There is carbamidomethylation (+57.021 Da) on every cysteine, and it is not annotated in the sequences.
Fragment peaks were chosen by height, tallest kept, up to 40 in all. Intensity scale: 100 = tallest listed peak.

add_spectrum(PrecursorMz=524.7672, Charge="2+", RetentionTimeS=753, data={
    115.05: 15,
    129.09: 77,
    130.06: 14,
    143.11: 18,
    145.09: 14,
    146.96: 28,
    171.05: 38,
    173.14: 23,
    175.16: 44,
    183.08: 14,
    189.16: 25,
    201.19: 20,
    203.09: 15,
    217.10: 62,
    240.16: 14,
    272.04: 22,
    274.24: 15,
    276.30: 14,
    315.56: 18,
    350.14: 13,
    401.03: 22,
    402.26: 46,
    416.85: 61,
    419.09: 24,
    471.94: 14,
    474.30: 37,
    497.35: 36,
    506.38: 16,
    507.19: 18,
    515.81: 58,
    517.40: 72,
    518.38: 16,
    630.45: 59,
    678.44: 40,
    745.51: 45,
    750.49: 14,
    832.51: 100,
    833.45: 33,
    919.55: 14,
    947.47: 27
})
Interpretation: TDSDIDKVR
Assignment confidence: 99%
Alternative assignments: -
Molecular formula: C42H73N13O18; Calculated mass: 1047.5197 Da; Explained intensity: 61%; Bonds covered: 8 of 8; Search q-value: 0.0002; Precursor neutral mass: 1047.520 Da; Order not shown by the fragments: none
Assignments:
y1	175.16
a2	189.16
b2	217.10
y2	274.24
a3	276.30
b4-H2O	401.03
y3	402.26
y7 2+	416.85
b4	419.09
y8 2+	474.30
prec-H2O 2+	515.81
y4	517.40
y4 isotope	518.38
y5	630.45
y6	745.51
y7	832.51
y7 isotope	833.45
y8	947.47

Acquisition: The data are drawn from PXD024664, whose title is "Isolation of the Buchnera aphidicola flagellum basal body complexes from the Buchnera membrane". Organism of origin: Buchnera aphidicola str. APS (Acyrthosiphon pisum). Digestion of the proteins employed trypsin. Instrument of acquisition: Orbitrap Fusion. Fragments were measured at unit resolution, so match them within 0.5 m/z.